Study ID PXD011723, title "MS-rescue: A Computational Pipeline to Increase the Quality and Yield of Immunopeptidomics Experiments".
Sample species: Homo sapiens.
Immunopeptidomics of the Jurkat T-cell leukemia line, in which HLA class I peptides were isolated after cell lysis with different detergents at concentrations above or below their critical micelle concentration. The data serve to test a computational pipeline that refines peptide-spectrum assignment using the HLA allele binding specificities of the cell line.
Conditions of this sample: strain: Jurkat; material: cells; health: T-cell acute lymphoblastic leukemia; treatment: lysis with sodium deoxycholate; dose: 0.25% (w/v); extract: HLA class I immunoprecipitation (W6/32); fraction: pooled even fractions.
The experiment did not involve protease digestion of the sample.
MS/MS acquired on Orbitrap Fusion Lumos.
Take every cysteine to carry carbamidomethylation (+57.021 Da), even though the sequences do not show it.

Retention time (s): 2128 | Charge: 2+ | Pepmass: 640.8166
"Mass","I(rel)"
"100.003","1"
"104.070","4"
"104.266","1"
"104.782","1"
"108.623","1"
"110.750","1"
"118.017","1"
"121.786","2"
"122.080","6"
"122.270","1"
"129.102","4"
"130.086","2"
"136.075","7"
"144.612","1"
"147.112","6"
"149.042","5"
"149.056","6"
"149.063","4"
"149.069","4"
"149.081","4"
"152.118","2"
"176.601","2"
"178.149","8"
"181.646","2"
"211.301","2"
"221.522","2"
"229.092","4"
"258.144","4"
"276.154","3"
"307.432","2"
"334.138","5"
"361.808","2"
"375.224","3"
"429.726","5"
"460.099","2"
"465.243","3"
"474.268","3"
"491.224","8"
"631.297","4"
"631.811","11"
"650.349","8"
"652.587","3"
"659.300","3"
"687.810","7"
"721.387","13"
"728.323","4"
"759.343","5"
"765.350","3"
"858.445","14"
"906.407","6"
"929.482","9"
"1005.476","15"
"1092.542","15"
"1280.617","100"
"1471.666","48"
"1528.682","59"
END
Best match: STYAHAGAFVEK
Chance of being right: 99%
Mods: none
Error: -0.8 ppm
Bond coverage: 9 of 11
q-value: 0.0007
Species: Homo sapiens
Peaks accounted for: 147.112 -> y_1, 276.154 -> y_2, 375.224 -> y_3, 650.349 -> y_6, 721.387 -> y_7, 858.445 -> y_8, 429.726 -> y_8^2, 929.482 -> y_9, 465.243 -> y_9^2, 1092.542 -> y_10, 759.343 -> b_8, 906.407 -> b_9, 1005.476 -> b_10, 129.102 -> y_1-H2O, 130.086 -> y_1-NH3, 258.144 -> y_2-H2O, 334.138 -> b_3-H2O, 631.811 -> parent-H2O^2, 1280.617 -> parent, 136.075 -> immonium Y